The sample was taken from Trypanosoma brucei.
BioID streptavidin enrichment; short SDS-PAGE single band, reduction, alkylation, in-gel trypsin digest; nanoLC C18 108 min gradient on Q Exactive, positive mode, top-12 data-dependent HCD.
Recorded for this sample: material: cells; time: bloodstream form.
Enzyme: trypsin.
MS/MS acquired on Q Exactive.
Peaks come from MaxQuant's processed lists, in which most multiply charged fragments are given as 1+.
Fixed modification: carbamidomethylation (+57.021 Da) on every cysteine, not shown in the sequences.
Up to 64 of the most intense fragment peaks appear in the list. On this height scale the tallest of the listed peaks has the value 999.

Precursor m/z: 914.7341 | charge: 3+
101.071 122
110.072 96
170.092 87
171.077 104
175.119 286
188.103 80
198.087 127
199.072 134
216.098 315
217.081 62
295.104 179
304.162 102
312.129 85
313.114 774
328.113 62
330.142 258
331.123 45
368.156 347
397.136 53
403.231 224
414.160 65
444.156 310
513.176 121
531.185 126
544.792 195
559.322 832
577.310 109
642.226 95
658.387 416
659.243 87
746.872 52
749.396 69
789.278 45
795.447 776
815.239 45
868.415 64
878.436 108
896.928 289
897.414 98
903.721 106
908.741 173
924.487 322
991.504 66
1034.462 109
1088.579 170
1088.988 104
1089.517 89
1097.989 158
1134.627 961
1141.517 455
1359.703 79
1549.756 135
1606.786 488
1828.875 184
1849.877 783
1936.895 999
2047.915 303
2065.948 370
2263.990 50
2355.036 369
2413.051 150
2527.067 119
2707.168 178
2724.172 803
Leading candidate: QSNMSEESGGEGGDT[Formyl]NPLEHVGVVER, probability 85%
Formula: C109H172N34O47S; Monoisotopic mass: 2741.1835 Da; Explained intensity: 75%; Backbone bonds with an ion: 20 of 25; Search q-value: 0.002; From protein: Sodium stibogluconate resistance protein (Tb07.27E10.660, Q57ZF5); Taxon: Trypanosoma brucei; Precursor neutral mass: 2741.180 Da
Peaks accounted for: y1+ 175.119; y2+ 304.162; y3+ 403.231; y5+ 559.322; y6+ 658.387; y7+ 795.447; y8+ 924.487; y10+ 1134.627; y13++ 746.872; y14+ 1549.756; y15+ 1606.786; y16++ 868.415; y17++ 896.928; y18+ 1849.877; y19+ 1936.895; y20+ 2065.948; y21++ 1097.989; y22++ 1141.517; y23+ 2413.051; y24+ 2527.067; b2+ 216.098; b3+ 330.142; y12-H2O+ 1359.703; y20-H2O+ 2047.915; y21-H2O++ 1088.988; y22-H2O+ 2263.990; b2-H2O+ 198.087; b2-NH3+ 199.072; b3-H2O+ 312.129; b3-NH3+ 313.114; b4-NH3+ 444.156; b5-NH3+ 531.185; b6-H2O+ 659.243; b7-NH3+ 789.278; a1+ 101.071; a2+ 188.103; precursor-H2O+++ 908.741; int SE 217.081; int ESGG 331.123; imm H 110.072